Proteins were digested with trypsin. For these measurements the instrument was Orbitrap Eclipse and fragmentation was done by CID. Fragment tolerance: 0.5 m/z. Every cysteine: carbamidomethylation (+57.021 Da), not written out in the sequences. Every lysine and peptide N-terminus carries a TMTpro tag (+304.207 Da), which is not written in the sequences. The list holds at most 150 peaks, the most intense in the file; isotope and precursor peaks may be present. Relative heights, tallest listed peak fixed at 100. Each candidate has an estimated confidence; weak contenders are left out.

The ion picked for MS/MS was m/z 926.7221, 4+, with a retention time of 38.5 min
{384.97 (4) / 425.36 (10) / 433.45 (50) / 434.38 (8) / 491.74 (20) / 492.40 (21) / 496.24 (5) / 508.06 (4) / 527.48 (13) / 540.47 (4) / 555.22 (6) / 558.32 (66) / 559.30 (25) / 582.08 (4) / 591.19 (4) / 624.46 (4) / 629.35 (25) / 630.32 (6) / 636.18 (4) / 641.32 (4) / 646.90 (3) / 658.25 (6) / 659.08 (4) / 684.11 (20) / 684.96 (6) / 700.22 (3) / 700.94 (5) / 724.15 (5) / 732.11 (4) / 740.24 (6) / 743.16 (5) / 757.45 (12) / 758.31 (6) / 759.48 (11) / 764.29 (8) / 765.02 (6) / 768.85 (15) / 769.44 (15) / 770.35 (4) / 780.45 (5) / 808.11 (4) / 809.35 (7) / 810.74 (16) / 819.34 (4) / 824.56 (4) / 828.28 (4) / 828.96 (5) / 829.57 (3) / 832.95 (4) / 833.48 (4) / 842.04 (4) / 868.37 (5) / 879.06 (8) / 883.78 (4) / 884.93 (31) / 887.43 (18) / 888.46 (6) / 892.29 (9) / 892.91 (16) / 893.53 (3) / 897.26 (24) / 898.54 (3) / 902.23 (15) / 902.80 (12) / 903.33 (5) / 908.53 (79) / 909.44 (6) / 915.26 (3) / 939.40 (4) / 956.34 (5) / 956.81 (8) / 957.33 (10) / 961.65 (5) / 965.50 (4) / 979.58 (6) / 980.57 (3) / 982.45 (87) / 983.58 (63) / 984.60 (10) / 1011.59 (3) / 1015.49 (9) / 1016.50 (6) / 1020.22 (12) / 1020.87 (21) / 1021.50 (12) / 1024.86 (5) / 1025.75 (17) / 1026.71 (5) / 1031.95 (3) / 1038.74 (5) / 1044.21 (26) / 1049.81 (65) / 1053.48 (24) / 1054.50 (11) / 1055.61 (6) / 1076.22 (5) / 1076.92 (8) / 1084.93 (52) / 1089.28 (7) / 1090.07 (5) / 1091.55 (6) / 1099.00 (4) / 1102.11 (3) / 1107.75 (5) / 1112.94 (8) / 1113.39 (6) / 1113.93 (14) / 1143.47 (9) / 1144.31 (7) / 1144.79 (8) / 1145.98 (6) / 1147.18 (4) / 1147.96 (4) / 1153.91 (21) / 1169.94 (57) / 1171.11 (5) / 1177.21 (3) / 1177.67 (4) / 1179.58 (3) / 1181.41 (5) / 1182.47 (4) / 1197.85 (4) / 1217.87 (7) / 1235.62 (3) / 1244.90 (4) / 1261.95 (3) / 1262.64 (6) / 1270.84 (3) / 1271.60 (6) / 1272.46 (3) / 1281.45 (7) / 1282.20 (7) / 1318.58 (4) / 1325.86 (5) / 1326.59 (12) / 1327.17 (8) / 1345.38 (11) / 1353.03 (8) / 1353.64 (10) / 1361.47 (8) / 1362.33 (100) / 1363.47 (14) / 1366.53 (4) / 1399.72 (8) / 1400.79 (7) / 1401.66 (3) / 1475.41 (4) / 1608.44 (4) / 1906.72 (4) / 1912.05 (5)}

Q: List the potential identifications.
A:
* QPQTQQQQQQQQQQQGLGQQAPQQAPSQAR	secure

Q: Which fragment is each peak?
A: b1 433.45 | b1+i 434.38 | y9^2 491.74 | y10^2 527.48 | y5 558.32 | y5+i 559.30 | y6 629.35 | b3-NH3 641.32 | y13^2 684.11 | y7 757.45 | y7+i 758.31 | b4 759.48 | y15^2 768.85 | y16^2 832.95 | y8-NH3 868.37 | b5 887.43 | b5+i 888.46 | y17^2 897.26 | y9-NH3 965.50 | y9 982.45 | y9+i 983.58 | b6 1015.49 | b6+i 1016.50 | y10 1053.48 | y10+i 1054.50 | b15^2 1084.93 | b7 1143.47 | b7+i 1144.31 | b17^2 1169.94 | b8 1271.60 | b8+i 1272.46 | b20^2 1326.59 | y24^2 1345.38 | b21^2 1361.47 | b9 1399.72 | b9+i 1400.79 | b13 1912.05

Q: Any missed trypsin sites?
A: No.

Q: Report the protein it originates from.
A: Protein bassoon (Bsn, O88737), residues 3784 to 3813.

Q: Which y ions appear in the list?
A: y5, y6, y7, y9, y10, y13, y15, y16, y17 and y24.

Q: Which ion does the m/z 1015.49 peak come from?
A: m/z 1015.49 represents b6, namely the first 6 residues (QPQTQQ), charge 1+.